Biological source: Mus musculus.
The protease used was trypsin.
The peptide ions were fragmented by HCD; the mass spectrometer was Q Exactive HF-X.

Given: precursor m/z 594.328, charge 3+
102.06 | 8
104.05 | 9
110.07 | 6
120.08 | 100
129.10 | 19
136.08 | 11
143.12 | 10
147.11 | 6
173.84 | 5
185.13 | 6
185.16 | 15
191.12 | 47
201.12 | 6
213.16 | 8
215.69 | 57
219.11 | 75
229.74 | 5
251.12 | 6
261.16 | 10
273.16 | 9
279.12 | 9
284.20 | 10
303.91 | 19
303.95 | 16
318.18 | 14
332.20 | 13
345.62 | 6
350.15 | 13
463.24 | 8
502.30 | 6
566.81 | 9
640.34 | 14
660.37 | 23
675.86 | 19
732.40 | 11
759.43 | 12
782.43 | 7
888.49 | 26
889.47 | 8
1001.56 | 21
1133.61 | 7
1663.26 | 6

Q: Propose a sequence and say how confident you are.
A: FAVLAFMIEVGDKVNK - 99%

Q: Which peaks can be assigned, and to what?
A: 147.11 is y1; 261.16 is y2; 660.37 is y6; 759.43 is y7; 888.49 is y8; 1001.56 is y9; 566.81 is y10 2+; 640.34 is y11 2+; 675.86 is y12 2+; 732.40 is y13 2+; 219.11 is b2; 318.18 is b3; 502.30 is b5; 129.10 is y1-H2O; 191.12 is a2; 185.13 is internal LA; 185.16 is internal VL-CO; 213.16 is internal VL; 251.12 is internal FM-CO; 279.12 is internal FM; 284.20 is internal AVL; 332.20 is internal LAF; 350.15 is internal AFM; 463.24 is internal LAFM; 102.06 is imm. E; 104.05 is imm. M; 120.08 is imm. F

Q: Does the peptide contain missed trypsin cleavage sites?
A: No cut occurred after K13, so the count is 1.